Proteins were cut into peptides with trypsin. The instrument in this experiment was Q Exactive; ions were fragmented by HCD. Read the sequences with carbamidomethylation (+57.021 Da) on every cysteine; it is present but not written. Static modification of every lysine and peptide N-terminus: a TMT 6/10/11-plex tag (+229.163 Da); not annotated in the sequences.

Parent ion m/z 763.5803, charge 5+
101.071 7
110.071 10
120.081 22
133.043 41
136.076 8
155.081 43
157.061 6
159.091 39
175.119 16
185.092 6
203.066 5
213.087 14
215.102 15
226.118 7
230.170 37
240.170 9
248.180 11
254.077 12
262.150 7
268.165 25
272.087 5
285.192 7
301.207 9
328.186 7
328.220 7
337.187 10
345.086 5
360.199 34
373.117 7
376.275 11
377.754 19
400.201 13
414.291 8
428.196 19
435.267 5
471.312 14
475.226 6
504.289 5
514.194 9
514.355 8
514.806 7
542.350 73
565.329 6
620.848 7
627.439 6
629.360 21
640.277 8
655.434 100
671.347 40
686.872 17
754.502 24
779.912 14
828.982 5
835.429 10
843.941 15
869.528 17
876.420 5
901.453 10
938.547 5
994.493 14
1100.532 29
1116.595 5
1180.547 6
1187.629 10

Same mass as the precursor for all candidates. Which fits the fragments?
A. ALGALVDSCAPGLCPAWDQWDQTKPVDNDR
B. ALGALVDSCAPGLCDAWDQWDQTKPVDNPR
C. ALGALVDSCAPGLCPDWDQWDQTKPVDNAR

Answer: C

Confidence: 0.99
Peak identities: b5 at 655.434; b4 at 542.350; internal-PG at 155.081; Imm-C(cam) at 133.043; y6 at 671.347; Imm-W at 159.091; whole tag at 230.170; y3 at 360.199; y16(2+) at 1100.532; internal-PGL at 268.165; b6 at 754.502; y9(2+) at 629.360; internal-PGLC at 428.196; b7 at 869.528; y10(2+) at 686.872; y1 at 175.119; internal-VD at 215.102; y12(2+) at 843.941; y11(2+) at 779.912; y14(2+) at 994.493; internal-PD at 213.087; b3 at 471.312; y13(2+) at 901.453; b10 at 1187.629; y12-NH3(2+) at 835.429; b1 at 301.207; internal-PDWD at 514.194; a4 at 514.355; internal-PGLCPD at 640.277; b2 at 414.291; Imm-Q at 101.071; internal-LVD at 328.186; y9-NH3(2+) at 620.848; internal-CPD at 373.117; y7(2+) at 514.806; internal-APG at 226.118; a5 at 627.439; y4 at 475.226; y8(2+) at 565.329; internal-PD-CO at 185.092; y17(2+) at 1180.547; b9 at 1116.595; y20(3+) at 876.420; b8-H2O at 938.547; internal-DS at 203.066